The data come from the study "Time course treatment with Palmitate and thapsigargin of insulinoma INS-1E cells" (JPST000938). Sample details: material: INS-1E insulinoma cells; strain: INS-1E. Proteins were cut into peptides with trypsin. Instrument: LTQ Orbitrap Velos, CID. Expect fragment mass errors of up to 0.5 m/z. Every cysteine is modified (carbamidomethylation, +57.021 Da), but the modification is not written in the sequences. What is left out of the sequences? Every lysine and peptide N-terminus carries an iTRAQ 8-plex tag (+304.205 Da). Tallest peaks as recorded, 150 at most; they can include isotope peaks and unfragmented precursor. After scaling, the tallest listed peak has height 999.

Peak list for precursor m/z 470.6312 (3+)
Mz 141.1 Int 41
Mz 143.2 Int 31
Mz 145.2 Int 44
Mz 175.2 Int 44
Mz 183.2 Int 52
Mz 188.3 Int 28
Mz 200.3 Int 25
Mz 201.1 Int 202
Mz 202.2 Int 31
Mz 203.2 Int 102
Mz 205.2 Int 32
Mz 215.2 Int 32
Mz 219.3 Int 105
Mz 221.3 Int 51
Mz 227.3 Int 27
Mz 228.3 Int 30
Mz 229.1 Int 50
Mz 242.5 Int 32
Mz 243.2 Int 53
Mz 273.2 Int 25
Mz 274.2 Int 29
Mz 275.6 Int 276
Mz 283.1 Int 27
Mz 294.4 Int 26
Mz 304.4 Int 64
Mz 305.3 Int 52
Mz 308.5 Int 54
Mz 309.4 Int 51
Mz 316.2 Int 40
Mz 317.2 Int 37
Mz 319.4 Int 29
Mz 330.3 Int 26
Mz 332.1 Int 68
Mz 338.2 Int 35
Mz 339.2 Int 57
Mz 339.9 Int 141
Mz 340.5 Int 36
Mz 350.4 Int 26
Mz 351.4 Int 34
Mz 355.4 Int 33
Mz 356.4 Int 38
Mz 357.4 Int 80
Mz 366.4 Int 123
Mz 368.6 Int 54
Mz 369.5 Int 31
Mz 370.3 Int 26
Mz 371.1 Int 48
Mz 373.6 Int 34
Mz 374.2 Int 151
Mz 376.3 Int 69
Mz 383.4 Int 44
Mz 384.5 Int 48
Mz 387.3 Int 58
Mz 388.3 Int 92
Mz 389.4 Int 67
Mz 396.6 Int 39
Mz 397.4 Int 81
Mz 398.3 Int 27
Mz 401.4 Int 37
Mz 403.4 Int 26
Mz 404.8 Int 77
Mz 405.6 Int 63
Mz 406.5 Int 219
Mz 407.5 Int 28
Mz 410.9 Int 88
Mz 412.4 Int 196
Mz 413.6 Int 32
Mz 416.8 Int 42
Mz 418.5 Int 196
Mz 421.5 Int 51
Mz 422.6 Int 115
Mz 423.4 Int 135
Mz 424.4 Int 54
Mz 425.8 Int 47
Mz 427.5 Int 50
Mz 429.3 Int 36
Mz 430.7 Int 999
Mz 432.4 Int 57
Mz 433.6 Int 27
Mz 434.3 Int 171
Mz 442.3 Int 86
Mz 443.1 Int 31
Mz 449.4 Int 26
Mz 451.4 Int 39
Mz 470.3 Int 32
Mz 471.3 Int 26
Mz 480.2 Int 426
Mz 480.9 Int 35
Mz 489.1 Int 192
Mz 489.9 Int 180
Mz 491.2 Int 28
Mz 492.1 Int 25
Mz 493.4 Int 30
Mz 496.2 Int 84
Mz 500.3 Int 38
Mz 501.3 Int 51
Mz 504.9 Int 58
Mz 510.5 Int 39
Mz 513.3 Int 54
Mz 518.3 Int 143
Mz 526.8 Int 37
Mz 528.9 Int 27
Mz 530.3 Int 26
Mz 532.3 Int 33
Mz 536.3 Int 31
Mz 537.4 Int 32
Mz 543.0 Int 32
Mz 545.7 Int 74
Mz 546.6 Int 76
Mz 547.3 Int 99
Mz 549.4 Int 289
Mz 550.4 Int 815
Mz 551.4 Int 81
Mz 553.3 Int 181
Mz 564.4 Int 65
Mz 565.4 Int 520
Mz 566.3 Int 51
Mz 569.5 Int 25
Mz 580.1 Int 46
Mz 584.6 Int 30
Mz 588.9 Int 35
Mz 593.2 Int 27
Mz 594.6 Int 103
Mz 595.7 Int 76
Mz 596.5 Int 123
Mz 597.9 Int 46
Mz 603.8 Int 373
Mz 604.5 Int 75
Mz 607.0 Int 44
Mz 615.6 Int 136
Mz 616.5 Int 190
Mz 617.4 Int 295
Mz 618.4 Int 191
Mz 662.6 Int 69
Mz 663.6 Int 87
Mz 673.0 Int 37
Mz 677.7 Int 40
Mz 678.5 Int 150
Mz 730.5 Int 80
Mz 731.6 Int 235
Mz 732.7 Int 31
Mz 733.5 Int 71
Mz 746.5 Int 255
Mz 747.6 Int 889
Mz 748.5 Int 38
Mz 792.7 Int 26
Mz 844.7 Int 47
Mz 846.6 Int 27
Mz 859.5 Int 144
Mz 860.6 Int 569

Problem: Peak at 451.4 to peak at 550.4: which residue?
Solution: Between the peaks lies a gap of 99.0, matching valine (V), for which the residue mass is 99.1.

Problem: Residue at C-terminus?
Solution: Residue: lysine (K).

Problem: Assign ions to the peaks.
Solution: 451.4: y1+ +K, 550.4: y2+ +V, 663.6: y3+ +L, 792.7: y4+ +E, 489.1: y6++ +LA, 434.3: b1+ +E, 547.3: b2+ +L, 747.6: b4+ +AE, 374.2: b4++, 860.6: b5+ +L, 430.7: b5++, 480.2: b6++ +V, 551.4: y2+ isotope, 748.5: b4+ isotope

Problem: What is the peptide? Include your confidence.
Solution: ELAELVK
Confidence: 98%

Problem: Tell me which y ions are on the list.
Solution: y1, y2, y3, y4 and y6.

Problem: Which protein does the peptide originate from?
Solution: Potassium channel subfamily T member 2 (Kcnt2, Q6UVM4, Rattus norvegicus), residues 1058 to 1064; it is shared, with other genes numbering 2.

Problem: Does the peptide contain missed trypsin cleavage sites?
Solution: No, none.